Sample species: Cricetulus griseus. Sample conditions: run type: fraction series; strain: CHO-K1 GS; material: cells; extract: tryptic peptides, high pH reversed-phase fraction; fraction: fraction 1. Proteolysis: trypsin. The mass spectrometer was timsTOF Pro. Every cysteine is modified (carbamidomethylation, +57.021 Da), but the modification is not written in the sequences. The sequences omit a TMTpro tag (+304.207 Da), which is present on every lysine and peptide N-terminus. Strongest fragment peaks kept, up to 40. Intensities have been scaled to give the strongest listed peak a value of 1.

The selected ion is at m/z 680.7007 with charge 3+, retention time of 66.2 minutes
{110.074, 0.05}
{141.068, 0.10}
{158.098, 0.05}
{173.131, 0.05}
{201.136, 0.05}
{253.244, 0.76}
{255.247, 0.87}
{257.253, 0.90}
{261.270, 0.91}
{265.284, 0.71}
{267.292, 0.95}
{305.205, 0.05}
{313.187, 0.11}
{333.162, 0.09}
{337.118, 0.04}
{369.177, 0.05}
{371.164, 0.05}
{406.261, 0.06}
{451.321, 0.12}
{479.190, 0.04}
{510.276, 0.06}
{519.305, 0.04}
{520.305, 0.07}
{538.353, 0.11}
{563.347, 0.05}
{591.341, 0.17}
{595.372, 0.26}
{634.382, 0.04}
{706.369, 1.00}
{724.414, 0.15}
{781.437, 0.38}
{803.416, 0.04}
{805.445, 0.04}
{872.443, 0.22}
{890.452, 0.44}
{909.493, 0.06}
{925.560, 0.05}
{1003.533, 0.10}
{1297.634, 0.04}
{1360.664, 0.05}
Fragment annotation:
451.32,y1
538.35,y2
595.37,y3
724.41,y4
781.44,y5
909.49,y6
406.26,b1
520.31,b3
591.34,b4
706.37,b5
803.42,b6
890.45,b7
1003.53,b8
510.28,y7-H2O 2+
872.44,b7-H2O
563.35,a4
Peptide: TGGADPSLQQGEGSK, 0.99
Modifications: only the fixed ones | Calculated mass: 2039.0780 Da | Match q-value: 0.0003 | Measured neutral mass: 2039.080 Da | Residues the ladder does not order: none